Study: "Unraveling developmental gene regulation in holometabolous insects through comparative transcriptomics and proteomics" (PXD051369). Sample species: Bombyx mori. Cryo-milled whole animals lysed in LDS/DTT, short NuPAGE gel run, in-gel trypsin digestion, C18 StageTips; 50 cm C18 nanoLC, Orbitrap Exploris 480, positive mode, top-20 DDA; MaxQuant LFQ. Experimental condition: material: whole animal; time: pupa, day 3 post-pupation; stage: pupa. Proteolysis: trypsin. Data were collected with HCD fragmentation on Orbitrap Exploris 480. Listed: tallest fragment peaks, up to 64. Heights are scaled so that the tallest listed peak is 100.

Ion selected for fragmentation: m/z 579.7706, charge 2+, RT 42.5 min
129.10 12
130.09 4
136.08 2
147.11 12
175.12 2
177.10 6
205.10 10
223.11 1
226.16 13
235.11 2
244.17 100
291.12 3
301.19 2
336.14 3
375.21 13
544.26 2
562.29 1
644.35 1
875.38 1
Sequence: DFDHFVNHK
Certainty: probable, 90%
Modifications: none
Elemental formula: C53H71N15O15
Precursor mass error: +1.1 ppm
Species: Bombyx mori
Precursor neutral mass: 1157.527 Da
Stretches of unproven order: D1-H4, F5-N7
Marked peaks:
  129.10 y1-H2O
  130.09 y1-NH3
  147.11 y1
  235.11 a2
  644.35 y5
  875.38 b7